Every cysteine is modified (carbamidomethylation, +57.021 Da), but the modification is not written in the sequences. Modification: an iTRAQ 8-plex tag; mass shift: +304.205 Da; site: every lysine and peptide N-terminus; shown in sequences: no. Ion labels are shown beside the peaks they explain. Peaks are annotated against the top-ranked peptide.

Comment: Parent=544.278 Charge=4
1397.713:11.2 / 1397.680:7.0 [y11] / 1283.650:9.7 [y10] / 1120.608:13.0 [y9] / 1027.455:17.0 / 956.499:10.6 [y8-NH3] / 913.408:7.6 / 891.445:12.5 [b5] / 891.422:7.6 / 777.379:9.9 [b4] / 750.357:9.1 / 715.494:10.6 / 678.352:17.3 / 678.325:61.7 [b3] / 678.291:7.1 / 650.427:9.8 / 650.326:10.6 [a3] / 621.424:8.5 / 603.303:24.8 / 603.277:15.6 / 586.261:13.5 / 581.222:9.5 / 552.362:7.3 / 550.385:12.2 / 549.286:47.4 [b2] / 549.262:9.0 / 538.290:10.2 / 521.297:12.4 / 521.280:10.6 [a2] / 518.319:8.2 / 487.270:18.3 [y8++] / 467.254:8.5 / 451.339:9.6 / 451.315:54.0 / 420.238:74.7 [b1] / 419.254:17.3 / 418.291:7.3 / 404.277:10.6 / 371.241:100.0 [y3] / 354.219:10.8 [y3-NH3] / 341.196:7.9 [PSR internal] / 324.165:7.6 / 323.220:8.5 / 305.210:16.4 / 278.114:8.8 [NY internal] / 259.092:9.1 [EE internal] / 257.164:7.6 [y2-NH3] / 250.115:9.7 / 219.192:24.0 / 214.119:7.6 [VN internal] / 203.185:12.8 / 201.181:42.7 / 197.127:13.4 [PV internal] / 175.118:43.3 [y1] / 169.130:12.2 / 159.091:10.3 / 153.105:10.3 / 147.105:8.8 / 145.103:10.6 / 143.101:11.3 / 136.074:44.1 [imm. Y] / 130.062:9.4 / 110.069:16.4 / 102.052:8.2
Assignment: DEEVNYFPSRFDPVR
Confidence in the match: 0.99
Modified residues: only the fixed ones
Backbone bonds with an ion: 9 of 14
Source protein: Catalase (Ahy_A08g037744, A0A445BRP0)
Position in protein: 386-400
Protein's organism: Arachis hypogaea
Precursor neutral mass: 2173.083 Da
Order not fixed by the main ion series: P8-D12, P13-V14

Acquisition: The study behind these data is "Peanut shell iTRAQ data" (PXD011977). The sample was sourced from Arachis hypogaea. Sample conditions: run type: fraction series; material: shell; extract: high-pH reversed-phase peptide fraction; itraq channels: mixed treatment conditions. The peptides come from proteins digested with trypsin. MS/MS acquired on TripleTOF 5600.